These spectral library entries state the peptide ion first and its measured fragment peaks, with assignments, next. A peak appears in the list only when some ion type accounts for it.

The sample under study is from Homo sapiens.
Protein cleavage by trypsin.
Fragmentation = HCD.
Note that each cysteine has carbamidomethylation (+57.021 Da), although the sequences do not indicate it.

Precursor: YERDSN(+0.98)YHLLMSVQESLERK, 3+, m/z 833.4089
101.072	5	immonium Q
110.072	42	immonium H
129.103	4	y1-H2O
136.076	8	immonium Y
147.113	7	y1
199.181	5	int(LL-CO)
227.176	4	int(LL)
251.151	3	int(HL)
301.131	8	int(YH)
303.216	9	y2
414.215	6	int(YHL)
432.258	3	y3
524.712	7	b8-H2O++
533.718	100	b8++
564.241	6	b4
581.254	4	b9-H2O++
590.260	74	b9++
632.377	13	y5
637.792	3	b10-H2O++
646.802	49	b10++
712.321	15	b11++
716.899	4	y12++
746.833	16	b12-H2O++
755.838	8	b12++
761.417	14	y6
766.303	33	b6
796.367	7	b13-H2O++
827.403	5	prec-H2O+++
827.737	10	prec-NH3+++
866.960	8	y14++
889.478	23	y7
929.367	28	b7
988.546	12	y8
1066.428	9	b8
1075.578	26	y9
1206.620	25	y10
1319.707	17	y11
1432.784	4	y12
Confidence in the match: 99%

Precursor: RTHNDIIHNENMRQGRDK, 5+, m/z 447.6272
110.072	100	immonium H
129.103	25	y1-H2O
130.087	13	y1-NH3
147.113	17	y1
198.111	17	b3++
230.079	5	int(ND)
255.134	21	b4++
258.158	8	b2
304.134	9	b5-NH3++
312.647	79	b5++
329.843	18	b8+++
367.858	13	b9+++
369.188	18	b6++
395.218	22	b3
444.026	16	prec-H2O^5
444.223	64	prec-NH3^5
444.423	67	prec-NH3^5 M+1
444.623	49	prec-NH3^5 M+2
444.823	32	prec-NH3^5 M+3
462.224	25	y11+++
494.240	5	y8-NH3++
502.753	13	y8++
567.278	16	y9++
613.970	6	y15+++
615.790	22	b10++
624.297	64	y10++
692.836	21	y11++
693.329	19	y17+++
737.367	14	b6
Confidence in the match: 99%